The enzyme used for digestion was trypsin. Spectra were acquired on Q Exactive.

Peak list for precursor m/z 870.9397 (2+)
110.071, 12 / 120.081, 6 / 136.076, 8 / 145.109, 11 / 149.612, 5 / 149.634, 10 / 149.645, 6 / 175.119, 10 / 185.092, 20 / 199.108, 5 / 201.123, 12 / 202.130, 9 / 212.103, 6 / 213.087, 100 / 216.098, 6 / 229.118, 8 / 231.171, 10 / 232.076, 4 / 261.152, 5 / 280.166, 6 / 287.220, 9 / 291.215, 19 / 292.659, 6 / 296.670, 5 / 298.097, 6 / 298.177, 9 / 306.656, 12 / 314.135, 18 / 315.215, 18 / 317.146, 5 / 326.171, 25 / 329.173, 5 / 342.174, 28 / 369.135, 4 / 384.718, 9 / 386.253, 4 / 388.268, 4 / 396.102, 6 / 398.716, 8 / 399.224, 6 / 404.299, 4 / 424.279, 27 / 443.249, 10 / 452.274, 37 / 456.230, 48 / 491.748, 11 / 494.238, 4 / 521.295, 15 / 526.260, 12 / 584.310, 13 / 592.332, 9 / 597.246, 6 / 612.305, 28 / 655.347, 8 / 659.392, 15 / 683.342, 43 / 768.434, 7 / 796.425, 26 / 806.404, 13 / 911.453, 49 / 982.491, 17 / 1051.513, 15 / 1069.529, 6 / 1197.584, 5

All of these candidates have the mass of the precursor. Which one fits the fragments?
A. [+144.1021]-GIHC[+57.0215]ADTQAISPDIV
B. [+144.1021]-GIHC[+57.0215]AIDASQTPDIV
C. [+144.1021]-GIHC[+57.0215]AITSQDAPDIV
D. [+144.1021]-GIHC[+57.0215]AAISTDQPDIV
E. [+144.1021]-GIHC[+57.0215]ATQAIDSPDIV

B - [+144.1021]-GIHC[+57.0215]AIDASQTPDIV. Matched b and y ions per candidate: 7 for A, 14 for B, 8 for C, 7 for D and 7 for E.

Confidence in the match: almost certain, 99%
Fragment annotation:
213.087,int PD
911.453,b7
456.230,b7++
683.342,b5
452.274,b3
612.305,b4
424.279,a3
796.425,b6
326.171,int PDI
185.092,int PD-CO
315.215,b2
314.135,int TPD
982.491,b8
1051.513,b9-H2O
584.310,a4
110.071,imm(H)
201.123,int ID-CO
526.260,b9-H2O++
145.109,whole tag
491.748,b8++
443.249,y4
231.171,y2
287.220,a2
202.130,b1
655.347,a5
229.118,int ID
768.434,a6
298.097,int HC[+57.0215]
1069.529,b9
216.098,int SQ
199.108,int TP
317.146,int SQT
1197.584,b10
232.076,int C[+57.0215]A
369.135,int HC[+57.0215]A